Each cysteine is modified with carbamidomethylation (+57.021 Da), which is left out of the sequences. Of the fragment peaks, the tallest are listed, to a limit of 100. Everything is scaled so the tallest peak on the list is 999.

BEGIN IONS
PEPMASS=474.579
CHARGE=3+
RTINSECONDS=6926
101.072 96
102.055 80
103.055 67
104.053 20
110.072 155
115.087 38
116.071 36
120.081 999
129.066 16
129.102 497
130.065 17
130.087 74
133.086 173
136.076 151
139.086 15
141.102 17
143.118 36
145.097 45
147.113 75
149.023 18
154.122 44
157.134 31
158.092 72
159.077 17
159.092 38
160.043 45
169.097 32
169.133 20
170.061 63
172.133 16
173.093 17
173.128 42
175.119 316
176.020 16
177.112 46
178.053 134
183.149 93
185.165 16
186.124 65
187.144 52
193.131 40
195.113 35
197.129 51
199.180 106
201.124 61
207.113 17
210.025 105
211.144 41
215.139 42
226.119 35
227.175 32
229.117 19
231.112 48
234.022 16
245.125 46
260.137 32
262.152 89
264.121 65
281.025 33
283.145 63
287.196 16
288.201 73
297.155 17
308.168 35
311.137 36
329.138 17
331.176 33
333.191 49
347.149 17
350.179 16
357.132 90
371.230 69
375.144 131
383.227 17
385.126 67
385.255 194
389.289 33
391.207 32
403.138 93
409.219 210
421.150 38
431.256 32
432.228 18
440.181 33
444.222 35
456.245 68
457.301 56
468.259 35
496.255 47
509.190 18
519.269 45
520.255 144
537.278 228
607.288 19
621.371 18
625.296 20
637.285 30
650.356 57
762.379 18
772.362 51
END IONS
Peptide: FGKYFEIQFSR - 99%
Mods: none; Molecular formula: C69H96N16O17; Theoretical neutral mass: 1420.7139 Da; Matched intensity: 40%; Bonds covered: 7 of 10; Source protein: Unconventional myosin-If (MYO1F, O00160); Location: 168-178; Protein's organism: Homo sapiens; Observed mass: 1420.715 Da
Fragment annotation:
120.081	imm(F)
175.119	y1
537.278	y4
409.219	y3
136.076	imm(Y)
520.255	y4-NH3
101.072	imm(Q)
262.152	y2
102.055	imm(E)
158.092	y1-NH3
650.356	y5
772.362	b6
333.191	b3
496.255	b4
245.125	y2-NH3
519.269	y4-H2O
468.259	a4
440.181	int(YFE)
391.207	y3-H2O
260.137	y4-H2O++
762.379	y6-NH3

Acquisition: The sample is from Homo sapiens. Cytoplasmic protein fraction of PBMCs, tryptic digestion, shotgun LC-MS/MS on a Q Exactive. The protease used was trypsin. Fragmentation was done with HCD.